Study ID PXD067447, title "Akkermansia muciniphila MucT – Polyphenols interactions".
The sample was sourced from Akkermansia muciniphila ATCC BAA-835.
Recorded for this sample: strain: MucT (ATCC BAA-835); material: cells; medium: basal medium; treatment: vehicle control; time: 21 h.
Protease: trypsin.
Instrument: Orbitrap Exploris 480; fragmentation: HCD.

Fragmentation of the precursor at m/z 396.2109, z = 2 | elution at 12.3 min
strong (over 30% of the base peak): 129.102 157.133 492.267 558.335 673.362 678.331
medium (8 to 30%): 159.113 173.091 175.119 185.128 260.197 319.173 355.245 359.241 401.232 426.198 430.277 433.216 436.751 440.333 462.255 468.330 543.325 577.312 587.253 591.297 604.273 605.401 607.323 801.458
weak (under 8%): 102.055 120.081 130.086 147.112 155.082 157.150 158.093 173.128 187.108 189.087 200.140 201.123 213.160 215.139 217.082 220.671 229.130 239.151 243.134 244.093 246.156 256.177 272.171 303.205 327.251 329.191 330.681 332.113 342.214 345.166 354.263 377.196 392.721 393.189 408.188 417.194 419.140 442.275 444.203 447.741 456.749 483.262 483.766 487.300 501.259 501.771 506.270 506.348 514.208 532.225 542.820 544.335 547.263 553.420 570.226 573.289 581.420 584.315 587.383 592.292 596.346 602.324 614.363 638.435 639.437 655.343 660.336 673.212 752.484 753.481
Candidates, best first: {"ISESDLK": "90%"}
Modified residues: none
Calculated monoisotopic mass: 790.4072 Da
Precursor error: -0.0 ppm
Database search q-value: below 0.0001
Measured neutral mass: 790.407 Da
Order not shown by the fragments: none
Ion assignments: 102.055 imm(E); 129.102 y1-H2O; 130.086 y1-NH3; 147.112 y1; 173.128 a2; 201.123 b2; 260.197 y2; 417.194 b4; 462.255 y4; 532.225 b5; 573.289 y5-H2O; 591.297 y5; 678.331 y6
Probable second peptide in the scan: VRVIIGNNGSR, charge 3, m/z 395.57; its peaks: 175.119 y1; 256.177 b2; 319.173 y3; 355.245 b3; 433.216 y4; 468.330 b4; 638.435 b6